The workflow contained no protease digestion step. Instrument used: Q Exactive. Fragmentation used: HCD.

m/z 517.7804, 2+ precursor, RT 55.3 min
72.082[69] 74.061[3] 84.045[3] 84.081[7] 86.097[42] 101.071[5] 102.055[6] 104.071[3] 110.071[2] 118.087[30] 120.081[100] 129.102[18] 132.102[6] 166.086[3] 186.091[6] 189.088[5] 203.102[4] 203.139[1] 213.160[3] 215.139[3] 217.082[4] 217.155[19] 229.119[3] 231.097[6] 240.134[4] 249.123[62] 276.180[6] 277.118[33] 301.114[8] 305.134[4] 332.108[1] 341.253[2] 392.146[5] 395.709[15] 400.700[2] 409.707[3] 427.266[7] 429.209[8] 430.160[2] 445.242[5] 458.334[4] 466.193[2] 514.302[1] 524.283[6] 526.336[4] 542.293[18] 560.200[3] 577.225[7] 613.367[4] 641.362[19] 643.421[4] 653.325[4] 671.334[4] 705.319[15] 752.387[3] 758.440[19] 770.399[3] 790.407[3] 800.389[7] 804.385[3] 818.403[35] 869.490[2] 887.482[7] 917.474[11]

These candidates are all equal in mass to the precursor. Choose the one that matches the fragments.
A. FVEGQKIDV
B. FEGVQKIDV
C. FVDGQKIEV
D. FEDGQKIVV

Option D.

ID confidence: very strong
Identified fragments:
y1: 118.087
y2: 217.155
y4: 458.334
y7: 758.440
y8: 887.482
b2: 277.118
b3: 392.146
b5: 577.225
b6: 705.319
b7: 818.403
b7²⁺: 409.707
b8: 917.474
b5-NH3: 560.200
b7-H2O: 800.389
b7-H2O²⁺: 400.700
a2: 249.123
a7: 790.407
internal IV: 213.160
internal DGQ: 301.114
internal KIV: 341.253
internal GQKI: 427.266
internal DGQK: 429.209
internal EDGQ: 430.160
imm(V): 72.082
imm(E-H2O): 84.045
imm(K-NH3): 84.081
imm(L/I): 86.097
imm(Q): 101.071
imm(E): 102.055
imm(F): 120.081